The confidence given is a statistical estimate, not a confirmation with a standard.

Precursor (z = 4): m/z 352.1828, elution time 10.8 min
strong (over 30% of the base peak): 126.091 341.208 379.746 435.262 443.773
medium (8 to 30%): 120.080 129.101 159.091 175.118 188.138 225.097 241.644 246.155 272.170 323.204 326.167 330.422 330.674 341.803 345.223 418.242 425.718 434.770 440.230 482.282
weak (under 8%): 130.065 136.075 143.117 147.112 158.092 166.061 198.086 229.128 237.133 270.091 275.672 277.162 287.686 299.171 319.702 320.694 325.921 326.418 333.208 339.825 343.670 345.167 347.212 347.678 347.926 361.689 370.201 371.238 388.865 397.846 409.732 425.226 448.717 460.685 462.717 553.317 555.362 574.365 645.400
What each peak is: y1+ at 175.118; y2+ at 246.155; y3+ at 345.223; y4+ at 482.282; y4++ at 241.644; y5+ at 553.317; y5++ at 277.162; y6++ at 370.201; y11+++ at 440.230; y11++++ at 330.422; b2+ at 225.097; b8++ at 462.717; y1-NH3+ at 158.092; y2-NH3+ at 229.128; y6-NH3++ at 361.689; y7-NH3++ at 425.718; precursor-H2O++++ at 347.678; precursor-NH3++++ at 347.926; immonium W at 159.091; y11++++ 13C at 330.674
Best match: SHKGEQWAHVAR
Confidence in the match: 0.99
Formula: C61H92N22O17; Calculated mass: 1404.7011 Da; Mass error: +0.7 ppm; Share of listed intensity explained: 26%; From protein: Dynactin subunit 1 (dnc-1, E2JKZ0); Location: 753-764; Protein's organism: Caenorhabditis elegans; Precursor neutral mass: 1404.702 Da; Residues whose order the peaks leave open: K3-Q6

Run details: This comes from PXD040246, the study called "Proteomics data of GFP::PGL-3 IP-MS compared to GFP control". The sample was sourced from Caenorhabditis elegans. Proteins were subjected to digestion with trypsin. Spectra were acquired by HCD fragmentation; the instrument was Orbitrap Exploris 480.